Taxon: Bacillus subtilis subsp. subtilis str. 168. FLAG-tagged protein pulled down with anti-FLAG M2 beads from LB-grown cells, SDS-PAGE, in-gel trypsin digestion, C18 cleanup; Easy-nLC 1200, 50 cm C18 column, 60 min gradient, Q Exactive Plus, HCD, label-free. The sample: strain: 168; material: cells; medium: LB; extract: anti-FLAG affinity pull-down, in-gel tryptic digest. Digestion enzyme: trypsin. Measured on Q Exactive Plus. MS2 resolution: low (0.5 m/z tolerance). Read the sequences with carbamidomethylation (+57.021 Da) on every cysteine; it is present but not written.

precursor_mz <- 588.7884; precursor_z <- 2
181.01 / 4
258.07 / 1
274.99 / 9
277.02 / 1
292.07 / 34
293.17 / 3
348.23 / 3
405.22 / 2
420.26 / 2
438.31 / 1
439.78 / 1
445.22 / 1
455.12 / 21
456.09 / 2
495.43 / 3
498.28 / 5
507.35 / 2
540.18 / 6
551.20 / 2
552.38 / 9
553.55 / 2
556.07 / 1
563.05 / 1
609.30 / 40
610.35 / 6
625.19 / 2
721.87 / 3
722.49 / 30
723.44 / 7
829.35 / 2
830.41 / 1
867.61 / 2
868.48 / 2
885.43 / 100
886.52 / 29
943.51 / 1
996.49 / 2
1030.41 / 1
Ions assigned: y3 (348.23); y4 (495.43); y5 (552.38); y6 (609.30); y7 (722.49); y8 (885.43); b2 (292.07); b3 (455.12); b5 (625.19); b7 (829.35); y8-NH3 (868.48); y9-H2O++ (498.28); b2-NH3 (274.99); b4-NH3 (551.20); a4 (540.18); b3 isotope (456.09); y5 isotope (553.55); y6 isotope (610.35); y7 isotope (723.44); y8 isotope (886.52)
Hits:
  YQYLGGFNSK (99%)
Mods: none
Molecular formula: C55H77N13O16
Calculated monoisotopic mass: 1175.5611 Da
Explained intensity: 91%
Cleavages seen: 6 of 9
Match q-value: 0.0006
Source protein: Enolase (eno, P37869)
Protein positions: 131-140
Organism: Bacillus subtilis
Residues the ladder does not order: Y1-Q2, N8-K10